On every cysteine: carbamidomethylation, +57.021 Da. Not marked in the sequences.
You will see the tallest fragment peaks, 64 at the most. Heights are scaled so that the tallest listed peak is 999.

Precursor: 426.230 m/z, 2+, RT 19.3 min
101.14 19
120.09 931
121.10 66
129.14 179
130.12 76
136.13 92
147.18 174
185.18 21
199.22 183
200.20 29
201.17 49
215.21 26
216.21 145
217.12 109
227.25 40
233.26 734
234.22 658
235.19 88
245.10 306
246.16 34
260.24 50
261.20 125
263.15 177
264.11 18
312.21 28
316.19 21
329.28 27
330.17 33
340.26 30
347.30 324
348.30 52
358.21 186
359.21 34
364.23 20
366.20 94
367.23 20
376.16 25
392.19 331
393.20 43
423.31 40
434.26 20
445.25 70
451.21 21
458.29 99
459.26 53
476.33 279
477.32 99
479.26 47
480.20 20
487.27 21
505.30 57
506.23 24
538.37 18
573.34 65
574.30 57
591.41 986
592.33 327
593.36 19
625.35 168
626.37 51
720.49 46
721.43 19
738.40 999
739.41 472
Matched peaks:
738.40	y6
591.41	y5
120.09	immonium F
233.26	a2
234.22	y2
739.41	y6 M+1
592.33	y5 M+1
347.30	y3
476.33	y4
358.21	b3-H2O
129.14	y1-H2O
147.18	y1
216.21	y2-H2O
261.20	b2
477.32	y4 M+1
458.29	y4-H2O
573.34	y5-H2O
505.30	b4
720.49	y6-H2O
330.17	y3-NH3
329.28	y3-H2O
376.16	b3
506.23	b4 M+1
487.27	b4-H2O
Matches:
1) LFDELSK, 99%
PTMs: none; Molecular formula: C39H62N8O13; Bonds covered: 6 of 6; Species: Nitrosopumilus maritimus; Observed mass: 850.445 Da; Stretches of unproven order: none

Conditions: The sample is from Nitrosopumilus maritimus SCM1. Sample details: strain: SCM1; material: whole cells; medium: trace metal clean medium with 1 mM ammonia. enzyme=trypsin. Data were collected on Orbitrap Fusion. Low-resolution MS/MS; allow 0.5 m/z on fragment masses.